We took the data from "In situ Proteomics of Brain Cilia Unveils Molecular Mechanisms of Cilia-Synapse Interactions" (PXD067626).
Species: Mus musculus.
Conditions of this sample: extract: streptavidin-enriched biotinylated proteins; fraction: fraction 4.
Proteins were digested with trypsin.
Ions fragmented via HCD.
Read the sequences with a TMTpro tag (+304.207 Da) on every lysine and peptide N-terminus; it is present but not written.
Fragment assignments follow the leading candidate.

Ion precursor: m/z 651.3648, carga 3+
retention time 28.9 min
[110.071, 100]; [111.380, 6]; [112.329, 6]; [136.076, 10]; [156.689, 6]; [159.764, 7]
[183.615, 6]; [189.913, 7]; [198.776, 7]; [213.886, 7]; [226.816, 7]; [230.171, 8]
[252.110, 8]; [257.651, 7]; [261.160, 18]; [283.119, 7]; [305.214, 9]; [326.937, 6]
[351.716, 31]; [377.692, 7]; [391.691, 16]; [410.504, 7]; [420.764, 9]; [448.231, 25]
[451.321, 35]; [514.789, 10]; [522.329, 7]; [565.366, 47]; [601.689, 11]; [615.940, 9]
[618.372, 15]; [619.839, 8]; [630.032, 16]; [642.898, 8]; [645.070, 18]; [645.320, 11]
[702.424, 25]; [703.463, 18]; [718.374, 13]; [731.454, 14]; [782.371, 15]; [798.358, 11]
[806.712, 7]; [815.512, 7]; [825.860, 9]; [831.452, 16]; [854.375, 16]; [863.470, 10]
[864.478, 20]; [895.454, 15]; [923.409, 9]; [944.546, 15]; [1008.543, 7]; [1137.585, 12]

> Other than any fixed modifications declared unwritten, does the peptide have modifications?
Yes, the peptide has oxidation on M2.

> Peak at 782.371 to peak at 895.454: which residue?
A difference of 113.083 is observed; it matches leucine or isoleucine (L/I), residue mass 113.084.

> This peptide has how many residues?
11 residues.

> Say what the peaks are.
110.071 → imm. H
565.366 → y2
451.321 → y1
351.716 → y3^2
702.424 → y3
831.452 → b5-64
630.032 → precursor-64^3
895.454 → b5
782.371 → b4
944.546 → y5
718.374 → b4-64
1137.585 → b7
305.214 → whole tag
252.110 → HN internal
1008.543 → b6
815.512 → y4

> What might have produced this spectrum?
1) SM(ox)ENLIELHNK, almost certain

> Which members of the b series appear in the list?
b4, b5, b6 and b7.

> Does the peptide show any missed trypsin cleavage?
No missed sites.